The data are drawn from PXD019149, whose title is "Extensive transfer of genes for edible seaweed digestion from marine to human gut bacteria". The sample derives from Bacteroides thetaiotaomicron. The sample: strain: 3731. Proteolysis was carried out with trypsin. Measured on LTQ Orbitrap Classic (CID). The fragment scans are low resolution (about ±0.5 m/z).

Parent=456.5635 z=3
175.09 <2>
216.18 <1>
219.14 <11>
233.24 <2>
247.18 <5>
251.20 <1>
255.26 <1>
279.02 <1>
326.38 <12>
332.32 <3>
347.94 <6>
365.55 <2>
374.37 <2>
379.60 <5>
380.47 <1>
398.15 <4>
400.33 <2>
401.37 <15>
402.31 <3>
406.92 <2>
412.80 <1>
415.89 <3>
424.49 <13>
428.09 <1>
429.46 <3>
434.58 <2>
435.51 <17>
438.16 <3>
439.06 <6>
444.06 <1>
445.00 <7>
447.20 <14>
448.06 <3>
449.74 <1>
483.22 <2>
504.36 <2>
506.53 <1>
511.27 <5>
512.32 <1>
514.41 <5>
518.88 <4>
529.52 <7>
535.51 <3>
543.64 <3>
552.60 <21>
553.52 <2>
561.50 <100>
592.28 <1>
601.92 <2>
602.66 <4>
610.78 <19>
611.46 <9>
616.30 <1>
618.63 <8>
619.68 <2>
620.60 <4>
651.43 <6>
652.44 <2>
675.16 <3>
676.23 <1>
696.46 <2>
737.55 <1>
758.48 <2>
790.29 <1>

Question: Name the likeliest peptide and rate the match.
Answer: {"FVNHLM(ox)YDGKK": "strong, 95%"}

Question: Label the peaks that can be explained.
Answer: 219.14 -> a2; 247.18 -> b2; 332.32 -> y3; 435.51 -> y7(2+); 447.20 -> y4; 448.06 -> y4 M+1; 518.88 -> b8(2+); 552.60 -> y9-H2O(2+); 561.50 -> y9(2+); 610.78 -> y10(2+); 611.46 -> b5 or b10(2+); 758.48 -> b6

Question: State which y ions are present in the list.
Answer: y3, y4, y7, y9 and y10.

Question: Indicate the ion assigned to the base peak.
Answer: m/z 561.50, ion y9(2+), the last 9 residues (NHLMYDGKK), charge 2+.

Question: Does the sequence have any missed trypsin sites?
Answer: n = 1; after K10.